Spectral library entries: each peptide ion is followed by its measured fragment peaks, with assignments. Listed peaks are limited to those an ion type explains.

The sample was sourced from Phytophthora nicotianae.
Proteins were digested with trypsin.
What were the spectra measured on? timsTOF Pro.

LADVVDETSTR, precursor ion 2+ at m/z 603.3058
300.157[10][b3]  371.230[12][a4]  399.226[15][b4]  464.246[4][y4]  470.299[5][a5]
498.297[12][b5]  593.287[18][y5]  613.320[2][b6]  690.310[5][y6-H2O]  708.318[66][y6]
807.388[100][y7]  906.459[23][y8]  1003.469[4][y9-H2O]  1021.484[58][y9]  1092.527[14][y10]
ID confidence: high

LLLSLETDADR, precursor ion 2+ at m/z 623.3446
199.184[2][a2]  314.211[2][int. LLS]  340.261[3][b3]  361.183[4][y3]  409.282[6][b4-H2O]
427.295[5][b4]  459.208[2][int. LETD]  476.215[6][y4]  512.384[2][a5]  522.370[3][b5-H2O]
540.377[1][b5]  577.262[22][y5]  669.418[1][b6]  688.292[2][y6-H2O]  689.283[4][y6-NH3]
706.303[55][y6]  801.378[2][y7-H2O]  819.387[52][y7]  888.412[6][y8-H2O]  906.420[100][y8]
1001.490[8][y9-H2O]  1019.505[96][y9]  1114.571[3][y10-H2O]  1132.587[12][y10]  1245.674[6][precursor]
ID confidence: high